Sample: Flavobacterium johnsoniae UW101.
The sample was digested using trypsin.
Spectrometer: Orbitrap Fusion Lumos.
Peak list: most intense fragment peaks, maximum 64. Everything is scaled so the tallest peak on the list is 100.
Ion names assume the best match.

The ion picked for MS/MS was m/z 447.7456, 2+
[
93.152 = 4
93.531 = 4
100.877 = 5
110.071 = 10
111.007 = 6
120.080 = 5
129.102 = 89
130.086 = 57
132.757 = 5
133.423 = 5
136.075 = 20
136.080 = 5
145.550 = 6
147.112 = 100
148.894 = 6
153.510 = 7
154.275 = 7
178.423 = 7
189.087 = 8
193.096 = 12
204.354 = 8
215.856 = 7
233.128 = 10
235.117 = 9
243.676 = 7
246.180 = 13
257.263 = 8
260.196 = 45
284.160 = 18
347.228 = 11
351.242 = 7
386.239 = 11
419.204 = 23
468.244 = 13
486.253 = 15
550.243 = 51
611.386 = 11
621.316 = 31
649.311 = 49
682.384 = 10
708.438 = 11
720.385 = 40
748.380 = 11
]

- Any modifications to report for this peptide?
  None to report.

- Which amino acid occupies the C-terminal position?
  Lysine, symbol K.

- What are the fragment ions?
  y1	147.112
y2	246.180
b3	419.204
b4	550.243
b5	649.311
b6	748.380
y1-H2O	129.102
y1-NH3	130.086
a5	621.316
a6	720.385
immonium F	120.080

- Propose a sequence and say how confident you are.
  RFDMVVK, probability 85%

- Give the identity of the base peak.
  Ion y1 is the peak at m/z 147.112: the last residue (K), charge 1+.